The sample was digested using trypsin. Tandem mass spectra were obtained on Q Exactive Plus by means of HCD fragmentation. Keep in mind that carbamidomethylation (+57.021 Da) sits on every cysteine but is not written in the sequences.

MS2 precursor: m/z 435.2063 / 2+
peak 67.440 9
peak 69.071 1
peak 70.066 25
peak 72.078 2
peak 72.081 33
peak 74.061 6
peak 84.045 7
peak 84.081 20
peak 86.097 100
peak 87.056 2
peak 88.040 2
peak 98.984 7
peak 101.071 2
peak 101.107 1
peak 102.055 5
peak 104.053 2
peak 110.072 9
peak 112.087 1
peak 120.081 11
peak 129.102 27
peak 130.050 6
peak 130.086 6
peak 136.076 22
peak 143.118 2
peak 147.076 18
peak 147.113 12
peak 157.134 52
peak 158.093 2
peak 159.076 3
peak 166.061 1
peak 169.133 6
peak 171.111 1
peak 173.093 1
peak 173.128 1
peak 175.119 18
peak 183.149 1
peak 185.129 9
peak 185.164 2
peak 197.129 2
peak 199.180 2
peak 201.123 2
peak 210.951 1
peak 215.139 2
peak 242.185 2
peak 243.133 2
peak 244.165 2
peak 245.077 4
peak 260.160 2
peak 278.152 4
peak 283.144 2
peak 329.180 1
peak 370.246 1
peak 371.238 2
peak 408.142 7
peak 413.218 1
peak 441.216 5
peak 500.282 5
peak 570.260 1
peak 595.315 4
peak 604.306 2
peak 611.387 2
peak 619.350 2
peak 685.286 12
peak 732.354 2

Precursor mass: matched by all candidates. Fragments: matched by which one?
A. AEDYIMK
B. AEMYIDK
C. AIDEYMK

C, sequence AIDEYMK. Per candidate, the matched b and y ions number 2 for A, 1 for B and 6 for C.

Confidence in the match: high
Explained peaks: {"84.045": "imm. E-H2O", "84.081": "imm. K-NH3", "86.097": "imm. L/I", "88.040": "imm. D", "101.107": "imm. K", "102.055": "imm. E", "104.053": "imm. M", "129.102": "y1-H2O", "130.086": "y1-NH3", "136.076": "imm. Y", "147.113": "y1", "157.134": "a2", "185.129": "b2", "245.077": "internal DE", "278.152": "y2", "408.142": "internal DEY", "441.216": "y3", "570.260": "y4", "685.286": "y5"}